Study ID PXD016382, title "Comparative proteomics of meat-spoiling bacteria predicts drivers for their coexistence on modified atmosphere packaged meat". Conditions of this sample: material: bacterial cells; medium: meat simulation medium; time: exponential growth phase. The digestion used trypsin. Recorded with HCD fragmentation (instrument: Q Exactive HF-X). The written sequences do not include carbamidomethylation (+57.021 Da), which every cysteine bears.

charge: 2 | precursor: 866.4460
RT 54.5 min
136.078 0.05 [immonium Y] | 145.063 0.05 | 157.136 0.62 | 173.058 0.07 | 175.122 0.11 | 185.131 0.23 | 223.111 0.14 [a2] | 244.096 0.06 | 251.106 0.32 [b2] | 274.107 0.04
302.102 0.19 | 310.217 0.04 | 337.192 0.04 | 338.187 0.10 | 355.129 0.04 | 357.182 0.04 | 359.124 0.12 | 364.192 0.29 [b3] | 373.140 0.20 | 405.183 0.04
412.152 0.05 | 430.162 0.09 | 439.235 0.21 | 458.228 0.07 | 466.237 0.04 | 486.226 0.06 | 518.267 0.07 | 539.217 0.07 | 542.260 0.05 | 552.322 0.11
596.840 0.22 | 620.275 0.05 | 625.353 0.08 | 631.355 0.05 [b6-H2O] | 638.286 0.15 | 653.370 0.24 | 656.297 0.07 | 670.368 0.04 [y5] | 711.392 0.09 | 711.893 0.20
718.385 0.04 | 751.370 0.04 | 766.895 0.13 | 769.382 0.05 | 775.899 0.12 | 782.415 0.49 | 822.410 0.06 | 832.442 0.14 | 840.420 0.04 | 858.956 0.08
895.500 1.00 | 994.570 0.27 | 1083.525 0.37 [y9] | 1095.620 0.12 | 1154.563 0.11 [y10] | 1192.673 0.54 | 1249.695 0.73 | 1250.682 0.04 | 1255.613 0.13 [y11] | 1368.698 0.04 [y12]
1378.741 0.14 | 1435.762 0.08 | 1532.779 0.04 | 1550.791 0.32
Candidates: {"SYLLTAPNSDTQFFK": "90%"}
Elemental formula: C80H118N18O25; Calculated monoisotopic mass: 1730.8516 Da; Mass error: +14.9 ppm; Intensity explained: 16%; Backbone bonds with an ion: 6 of 14; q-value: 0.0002; Taxon: Brochothrix thermosphacta